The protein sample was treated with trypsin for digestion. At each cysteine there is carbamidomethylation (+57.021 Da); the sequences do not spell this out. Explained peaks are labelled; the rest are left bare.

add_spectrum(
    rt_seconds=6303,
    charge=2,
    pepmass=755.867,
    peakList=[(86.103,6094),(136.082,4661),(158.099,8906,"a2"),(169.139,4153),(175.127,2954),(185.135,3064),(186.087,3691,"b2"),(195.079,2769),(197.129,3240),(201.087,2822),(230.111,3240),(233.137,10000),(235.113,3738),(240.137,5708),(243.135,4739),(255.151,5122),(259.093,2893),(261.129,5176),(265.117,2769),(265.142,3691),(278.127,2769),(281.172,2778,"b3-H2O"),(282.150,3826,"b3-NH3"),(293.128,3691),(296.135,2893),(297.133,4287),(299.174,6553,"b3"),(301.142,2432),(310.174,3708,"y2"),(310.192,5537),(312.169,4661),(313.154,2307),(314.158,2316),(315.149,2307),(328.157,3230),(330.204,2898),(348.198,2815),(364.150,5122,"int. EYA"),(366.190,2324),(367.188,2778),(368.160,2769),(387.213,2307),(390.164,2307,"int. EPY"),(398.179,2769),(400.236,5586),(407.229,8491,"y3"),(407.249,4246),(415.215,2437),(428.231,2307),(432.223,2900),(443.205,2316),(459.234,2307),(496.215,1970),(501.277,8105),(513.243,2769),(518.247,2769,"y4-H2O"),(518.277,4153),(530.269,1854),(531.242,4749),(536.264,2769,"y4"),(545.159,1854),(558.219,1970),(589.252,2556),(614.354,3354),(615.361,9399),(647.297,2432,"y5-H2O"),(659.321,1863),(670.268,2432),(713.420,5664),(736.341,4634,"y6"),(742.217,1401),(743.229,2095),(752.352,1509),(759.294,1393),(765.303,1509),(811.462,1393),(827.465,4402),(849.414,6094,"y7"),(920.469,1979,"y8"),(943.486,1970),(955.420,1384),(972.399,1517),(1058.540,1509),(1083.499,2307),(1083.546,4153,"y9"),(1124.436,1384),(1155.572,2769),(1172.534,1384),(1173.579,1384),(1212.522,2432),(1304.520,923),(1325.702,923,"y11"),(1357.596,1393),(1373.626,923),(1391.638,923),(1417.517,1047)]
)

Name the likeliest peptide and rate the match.
NALEYALAEEPYK
Assignment confidence: 99%

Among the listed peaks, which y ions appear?
y2, y3, y4, y6, y7, y8, y9 and y11.